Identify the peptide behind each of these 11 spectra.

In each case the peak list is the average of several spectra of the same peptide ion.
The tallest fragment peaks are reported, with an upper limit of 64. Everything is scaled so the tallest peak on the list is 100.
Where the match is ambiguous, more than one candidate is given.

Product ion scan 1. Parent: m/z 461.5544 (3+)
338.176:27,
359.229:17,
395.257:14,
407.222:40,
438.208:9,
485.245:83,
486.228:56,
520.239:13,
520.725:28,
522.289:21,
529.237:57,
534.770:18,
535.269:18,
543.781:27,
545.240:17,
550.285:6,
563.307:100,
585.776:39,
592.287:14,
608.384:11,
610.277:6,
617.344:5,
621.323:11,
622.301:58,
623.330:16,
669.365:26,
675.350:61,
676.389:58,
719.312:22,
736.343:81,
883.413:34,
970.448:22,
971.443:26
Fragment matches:
338.18 y2 +YR
485.25 y3 +F
622.30 y4 +H
736.34 y5 +N
883.41 y6 +F
970.45 y7 +S
529.24 y8++ +S
585.78 y9++ +I
719.31 y5-NH3
520.24 y8-H2O++
520.73 y8-NH3++
971.44 y7 isotope
Putative peptide: DPISSFNHFYR, 99%
Modifications: none; Share of listed intensity explained: 47%; Backbone bonds with an ion: 8 of 10; Order taken from the database: D1-P2, Y10-R11

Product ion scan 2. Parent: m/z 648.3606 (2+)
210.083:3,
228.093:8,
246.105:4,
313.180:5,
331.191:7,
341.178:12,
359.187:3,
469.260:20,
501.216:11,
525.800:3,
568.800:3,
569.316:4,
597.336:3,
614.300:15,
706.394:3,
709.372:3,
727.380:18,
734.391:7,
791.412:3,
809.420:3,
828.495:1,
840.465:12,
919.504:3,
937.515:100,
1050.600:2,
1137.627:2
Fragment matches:
501.22 y4
614.30 y5 +L
727.38 y6 +L
840.47 y7 +L
937.52 y8 +P
469.26 y8++
1050.60 y9 +I
525.80 y9++
1137.63 y10 +S
246.11 b3 +ASS
359.19 b4 +I
569.32 b6 +PL
228.09 b3-H2O
341.18 b4-H2O
331.19 a4
597.34 internal PLLLC(cam)
734.39 internal PLLLC(cam)H
Putative peptide: ASSIPLLLC(cam)HGK, 99%
Modifications: carbamidomethylation on C9; Share of listed intensity explained: 90%; Backbone bonds with an ion: 7 of 11; Order taken from the database: A1-S2, C9-K12

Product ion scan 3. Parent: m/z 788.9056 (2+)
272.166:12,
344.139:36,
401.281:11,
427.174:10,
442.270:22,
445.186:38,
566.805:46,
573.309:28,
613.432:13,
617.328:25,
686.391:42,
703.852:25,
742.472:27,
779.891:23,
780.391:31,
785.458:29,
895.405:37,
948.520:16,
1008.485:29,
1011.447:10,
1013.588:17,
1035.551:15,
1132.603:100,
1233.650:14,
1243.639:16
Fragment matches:
272.17 y2 +PR
442.27 y4 +GI
573.31 y5 +M
686.39 y6 +L
785.46 y7 +V
948.52 y8 +Y
1035.55 y9 +S
1132.60 y10 +P
566.81 y10++
1233.65 y11 +T
617.33 y11++
344.14 b3 +DVE
445.19 b4 +T
427.17 b4-H2O
779.89 precursor-H2O++
780.39 precursor-H2O++ isotope
Putative peptide: DVETPSYVLMGIPR, 99%
Modifications: none; Share of listed intensity explained: 72%; Backbone bonds with an ion: 9 of 13; Order taken from the database: D1-E3, G11-I12, P13-R14

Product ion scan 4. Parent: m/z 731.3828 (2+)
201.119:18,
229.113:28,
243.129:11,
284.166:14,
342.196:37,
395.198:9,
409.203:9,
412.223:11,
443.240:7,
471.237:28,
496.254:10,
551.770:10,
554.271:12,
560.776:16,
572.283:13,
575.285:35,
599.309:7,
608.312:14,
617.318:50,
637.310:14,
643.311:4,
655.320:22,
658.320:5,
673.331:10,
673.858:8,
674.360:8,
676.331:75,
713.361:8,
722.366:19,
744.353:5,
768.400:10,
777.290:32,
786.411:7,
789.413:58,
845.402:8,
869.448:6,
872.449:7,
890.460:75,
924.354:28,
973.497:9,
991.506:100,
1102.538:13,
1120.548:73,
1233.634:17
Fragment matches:
284.17 y2 +HK
412.22 y3 +Q
575.29 y4 +Y
676.33 y5 +T
789.41 y6 +L
890.46 y7 +T
991.51 y8 +T
496.25 y8++
1120.55 y9 +E
560.78 y9++
1233.63 y10 +L
617.32 y10++
673.86 y11++ +L
229.11 b2 +DL
342.20 b3 +L
471.24 b4 +E
572.28 b5 +T
673.33 b6 +T
786.41 b7 +L
658.32 b11++
395.20 y3-NH3
872.45 y7-H2O
973.50 y8-H2O
1102.54 y9-H2O
551.77 y9-H2O++
608.31 y10-H2O++
554.27 b5-H2O
655.32 b6-H2O
768.40 b7-H2O
869.45 b8-H2O
201.12 a2
443.24 a4
722.37 precursor-H2O++
243.13 internal LE
674.36 y11++ isotope
Putative peptide: DLLETTLTYQHK, 99%
Modifications: none; Share of listed intensity explained: 88%; Backbone bonds with an ion: 11 of 11; Order taken from the database: none

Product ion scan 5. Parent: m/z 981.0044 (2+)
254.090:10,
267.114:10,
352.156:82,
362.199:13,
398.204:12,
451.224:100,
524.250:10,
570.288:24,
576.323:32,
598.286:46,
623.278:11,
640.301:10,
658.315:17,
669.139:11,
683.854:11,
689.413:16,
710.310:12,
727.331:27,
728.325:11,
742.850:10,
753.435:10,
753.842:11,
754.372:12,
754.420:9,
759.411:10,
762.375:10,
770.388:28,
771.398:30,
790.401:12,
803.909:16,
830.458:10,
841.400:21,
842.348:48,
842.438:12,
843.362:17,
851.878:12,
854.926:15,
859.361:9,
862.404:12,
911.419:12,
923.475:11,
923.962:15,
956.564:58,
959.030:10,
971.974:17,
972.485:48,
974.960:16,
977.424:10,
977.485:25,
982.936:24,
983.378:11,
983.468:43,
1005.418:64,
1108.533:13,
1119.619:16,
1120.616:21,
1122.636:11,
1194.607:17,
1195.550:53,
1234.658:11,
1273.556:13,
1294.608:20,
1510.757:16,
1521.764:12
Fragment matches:
362.20 y4
576.32 y6 +TI
689.41 y7 +I
956.56 y10 +PGL
1119.62 y11 +Y
1234.66 y12 +D
1510.76 y14 +FE
923.48 y17++ +HVV
352.16 b3 +DHV
451.22 b4 +V
598.29 b5 +F
727.33 b6 +E
842.35 b7 +D
1005.42 b8 +Y
570.29 a5
977.42 a8
971.97 precursor-H2O++
972.49 precursor-NH3++
728.33 b6 isotope
843.36 b7 isotope
923.96 y17++ isotope
1120.62 y11 isotope
Putative peptide: DHVVFEDYPGLITITGGK, 99%
Modifications: none; Share of listed intensity explained: 52%; Backbone bonds with an ion: 10 of 17; Order taken from the database: H2-V3, P9-L11, T13-I14, T15-K18

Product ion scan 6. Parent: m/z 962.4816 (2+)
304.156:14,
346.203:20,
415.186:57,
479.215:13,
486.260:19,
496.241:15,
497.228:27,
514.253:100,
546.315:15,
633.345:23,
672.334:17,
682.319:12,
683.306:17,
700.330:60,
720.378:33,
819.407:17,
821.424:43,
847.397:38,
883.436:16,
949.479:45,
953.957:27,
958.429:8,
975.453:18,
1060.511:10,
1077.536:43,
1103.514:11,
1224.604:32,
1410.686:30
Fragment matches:
346.20 y3 +QAK
546.32 y5 +SL
633.35 y6 +S
720.38 y7 +S
821.42 y8 +T
949.48 y9 +Q
1077.54 y10 +Q
1224.60 y11 +F
1410.69 y12 +W
819.41 y14++ +QV
883.44 y15++ +Q
415.19 b4
514.25 b5 +V
700.33 b6 +W
847.40 b7 +F
975.45 b8 +Q
1103.51 b9 +Q
1060.51 y10-NH3
496.24 b5-H2O
497.23 b5-NH3
682.32 b6-H2O
683.31 b6-NH3
958.43 b8-NH3
486.26 a5
672.33 a6
953.96 precursor-NH3++
Putative peptide: ASQQVWFQQTSSSLQAK, 99%
Modifications: none; Share of listed intensity explained: 97%; Backbone bonds with an ion: 12 of 16; Order taken from the database: A1-S2, S13-L14, Q15-K17

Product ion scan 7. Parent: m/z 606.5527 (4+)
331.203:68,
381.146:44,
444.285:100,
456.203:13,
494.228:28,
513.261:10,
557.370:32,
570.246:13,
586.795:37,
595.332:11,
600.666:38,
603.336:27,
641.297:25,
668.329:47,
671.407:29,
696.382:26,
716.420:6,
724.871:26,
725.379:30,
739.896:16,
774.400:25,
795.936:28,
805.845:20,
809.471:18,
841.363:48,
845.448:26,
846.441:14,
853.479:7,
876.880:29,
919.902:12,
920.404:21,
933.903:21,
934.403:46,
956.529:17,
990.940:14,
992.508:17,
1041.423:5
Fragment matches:
331.20 y3 +VGR
444.29 y4 +I
557.37 y5 +I
671.41 y6 +N
381.15 b3 +DQH
494.23 b4 +I
641.30 b5 +F
805.85 b13++
841.36 b14++ +A
876.88 b15++ +A
933.90 b16++ +N
456.20 internal PSEAA
570.25 internal PSEAAN
934.40 b16++ isotope
Putative peptide: DQHIFWDAFHPSEAANIIVGR, 90%
Modifications: none; Share of listed intensity explained: 52%; Backbone bonds with an ion: 9 of 20; Order taken from the database: D1-H3, W6-E13, V19-R21

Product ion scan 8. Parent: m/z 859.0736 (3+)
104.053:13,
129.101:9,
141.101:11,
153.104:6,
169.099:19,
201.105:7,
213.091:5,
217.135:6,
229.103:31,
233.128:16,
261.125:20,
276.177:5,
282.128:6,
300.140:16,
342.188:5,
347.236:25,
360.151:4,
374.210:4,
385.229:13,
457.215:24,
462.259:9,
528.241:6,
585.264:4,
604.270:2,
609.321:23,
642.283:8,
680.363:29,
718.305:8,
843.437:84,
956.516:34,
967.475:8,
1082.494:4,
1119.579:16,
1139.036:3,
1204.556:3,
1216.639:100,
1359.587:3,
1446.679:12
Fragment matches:
347.24 y3 +SLK
462.26 y4 +D
609.32 y5 +F
680.36 y6 +A
843.44 y7 +Y
956.52 y8 +I
1119.58 y9 +Y
1216.64 y10 +P
1446.68 y12 +DD
967.48 y16++
169.10 b2 +AP
300.14 b3 +M
528.24 b5 +ID
642.28 b6 +N
1359.59 b12
129.10 y1-H2O
282.13 b3-H2O
141.10 a2
201.11 internal PM-CO
213.09 internal PD
229.10 internal PM
233.13 internal PY-CO
261.13 internal PY
276.18 internal FK
342.19 internal PMI
374.21 internal PYI
457.22 internal PMID
718.31 internal PDFKDD
104.05 Imm-M
Putative peptide: APMIDNPDFKDDPYIYAFDSLK, 99%
Modifications: none; Share of listed intensity explained: 93%; Backbone bonds with an ion: 13 of 21; Order taken from the database: A1-P2, I4-D5, P7-K10, S20-K22

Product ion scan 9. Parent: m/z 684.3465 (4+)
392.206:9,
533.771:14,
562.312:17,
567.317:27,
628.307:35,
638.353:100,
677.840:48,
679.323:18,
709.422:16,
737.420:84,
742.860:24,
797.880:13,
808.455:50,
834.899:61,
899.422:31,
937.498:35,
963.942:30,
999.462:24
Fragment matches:
392.21 y4
562.31 y6 +AV
628.31 y12++
677.84 y13++ +V
834.90 y16++ +GQE
899.42 y17++ +E
963.94 y18++ +E
999.46 y19++ +A
567.32 b5
638.35 b6 +A
737.42 b7 +V
808.46 b8 +A
937.50 b9 +E
533.77 b10++ +E
797.88 y15-NH3++
709.42 a7
Putative peptide: ARPLEAVAEEGQEVAEQHEVAVGSTK, 90%
Modifications: none; Share of listed intensity explained: 93%; Backbone bonds with an ion: 10 of 25; Order taken from the database: A1-E5, G11-E13, A15-V20, A21-V22, G23-K26

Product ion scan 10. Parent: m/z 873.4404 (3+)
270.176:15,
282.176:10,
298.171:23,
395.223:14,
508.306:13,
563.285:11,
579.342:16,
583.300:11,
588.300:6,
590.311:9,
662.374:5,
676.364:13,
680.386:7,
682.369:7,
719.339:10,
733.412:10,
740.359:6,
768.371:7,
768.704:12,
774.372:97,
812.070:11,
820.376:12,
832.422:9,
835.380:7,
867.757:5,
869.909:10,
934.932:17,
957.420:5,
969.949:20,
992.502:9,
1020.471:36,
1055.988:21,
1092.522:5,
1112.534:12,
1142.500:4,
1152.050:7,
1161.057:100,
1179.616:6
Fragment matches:
588.30 y5
719.34 y6 +M
832.42 y7 +I
1179.62 y10 +PHL
590.31 y10++
740.36 y13++ +DAN
820.38 y14++ +C(cam)
869.91 y15++ +V
969.95 y17++ +AE
1020.47 y18++ +T
1055.99 y19++ +A
1112.53 y20++ +L
1161.06 y21++ +P
774.37 y21+++
812.07 y22+++ +L
298.17 b3 +(ac)-AAL
395.22 b4 +P
508.31 b5 +L
579.34 b6 +A
680.39 b7 +T
1152.05 y21-H2O++
662.37 b7-H2O
733.41 b8-H2O
1092.52 b21-H2O++
270.18 a3
867.76 precursor-NH3+++
282.18 internal ALP
583.30 internal PLATAE
Putative peptide: (ac)-AALPLATAEVC(cam)DANPHLIMNGELR, 99%
Modifications: acetylation on the N-terminus and carbamidomethylation on C11; Share of listed intensity explained: 85%; Backbone bonds with an ion: 13 of 23; Order taken from the database: A1-A2, A8-E9, D12-N14, P15-L17, N20-R24

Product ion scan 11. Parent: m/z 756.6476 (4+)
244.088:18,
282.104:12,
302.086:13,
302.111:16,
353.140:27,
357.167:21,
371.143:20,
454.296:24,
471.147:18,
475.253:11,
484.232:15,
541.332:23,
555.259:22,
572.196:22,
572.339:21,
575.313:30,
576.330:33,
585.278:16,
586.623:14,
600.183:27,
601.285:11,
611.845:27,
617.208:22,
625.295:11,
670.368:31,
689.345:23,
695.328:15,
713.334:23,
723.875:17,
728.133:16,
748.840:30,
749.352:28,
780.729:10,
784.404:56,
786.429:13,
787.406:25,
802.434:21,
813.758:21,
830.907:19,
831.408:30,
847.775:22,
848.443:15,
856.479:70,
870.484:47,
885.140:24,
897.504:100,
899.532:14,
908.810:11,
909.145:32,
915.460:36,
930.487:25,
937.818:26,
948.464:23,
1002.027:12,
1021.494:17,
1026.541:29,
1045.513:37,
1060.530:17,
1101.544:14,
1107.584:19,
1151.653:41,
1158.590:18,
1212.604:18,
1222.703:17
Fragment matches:
454.30 y4
541.33 y5 +S
670.37 y6 +E
870.48 y8 +SI
1151.65 y11 +PAI
576.33 y11++
1222.70 y12 +A
611.85 y12++
1002.03 y19++
780.73 y22+++ +EHA
813.76 y23+++ +V
885.14 y25+++ +IT
908.81 y26+++ +A
937.82 y27+++ +S
484.23 b5
585.28 b6 +T
1021.49 b10
601.29 b17+++
282.10 b3-H2O
353.14 b4-H2O
909.15 y26+++ isotope
Putative peptide: DPSAITVEHASNVTIEHAPAISIESPPLK, 90%
Modifications: none; Share of listed intensity explained: 31%; Backbone bonds with an ion: 13 of 28; Order taken from the database: D1-P2, E8-A10, S11-H17, P19-I21, S22-I23, P26-K29

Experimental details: Source species: Zea mays. Peptide fragmentation: CID.